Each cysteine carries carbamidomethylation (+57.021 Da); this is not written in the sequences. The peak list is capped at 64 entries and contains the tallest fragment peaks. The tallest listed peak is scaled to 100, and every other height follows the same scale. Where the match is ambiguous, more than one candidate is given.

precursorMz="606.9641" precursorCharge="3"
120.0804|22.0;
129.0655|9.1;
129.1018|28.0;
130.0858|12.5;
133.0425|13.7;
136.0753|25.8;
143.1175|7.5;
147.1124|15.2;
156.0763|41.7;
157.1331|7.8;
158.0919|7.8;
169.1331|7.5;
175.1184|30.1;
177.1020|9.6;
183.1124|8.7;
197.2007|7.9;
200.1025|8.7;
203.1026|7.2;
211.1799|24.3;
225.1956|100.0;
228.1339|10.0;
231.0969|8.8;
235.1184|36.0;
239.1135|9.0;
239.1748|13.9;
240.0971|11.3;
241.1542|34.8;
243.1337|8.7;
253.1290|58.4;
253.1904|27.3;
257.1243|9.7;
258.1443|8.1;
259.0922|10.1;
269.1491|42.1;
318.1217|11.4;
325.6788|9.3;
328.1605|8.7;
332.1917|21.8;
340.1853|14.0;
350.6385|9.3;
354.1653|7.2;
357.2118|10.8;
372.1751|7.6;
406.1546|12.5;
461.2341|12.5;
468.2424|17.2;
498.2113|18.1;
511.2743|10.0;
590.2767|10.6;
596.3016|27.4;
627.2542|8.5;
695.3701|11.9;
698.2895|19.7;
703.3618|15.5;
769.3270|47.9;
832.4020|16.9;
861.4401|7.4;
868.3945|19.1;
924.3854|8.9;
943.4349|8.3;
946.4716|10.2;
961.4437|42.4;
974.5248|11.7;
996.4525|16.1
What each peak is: 175.1184: y1, 498.2113: y3, 627.2542: y4, 698.2895: y5, 769.3270: y6, 868.3945: y7, 996.4525: y8, 269.1491: b2, 340.1853: b3, 468.2424: b4, 596.3016: b5, 695.3701: b6, 158.0919: y1-NH3, 318.1217: y2-NH3, 241.1542: a2, 328.1605: int. AQQ, 133.0425: imm C(cam), 136.0753: imm Y
First choice: (+26.02)-ELAQQVQQVAAEYCR, probable
Mods: an acetaldehyde adduct on the N-terminus
Theoretical neutral mass: 1817.8730 Da
Explained intensity: 33%
Backbone bonds with an ion: 12 of 14
Source protein: Probable ATP-dependent RNA helicase DDX5 (DDX5, P17844)
Position in protein: 178-192
Organism: Homo sapiens
Residues whose order the peaks leave open: E1-L2, Y13-C14

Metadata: The biological source of the sample is Homo sapiens. Sample conditions: strain: OCI-AML5; material: cells. Enzyme: trypsin. Acquisition: HCD on Q Exactive HF.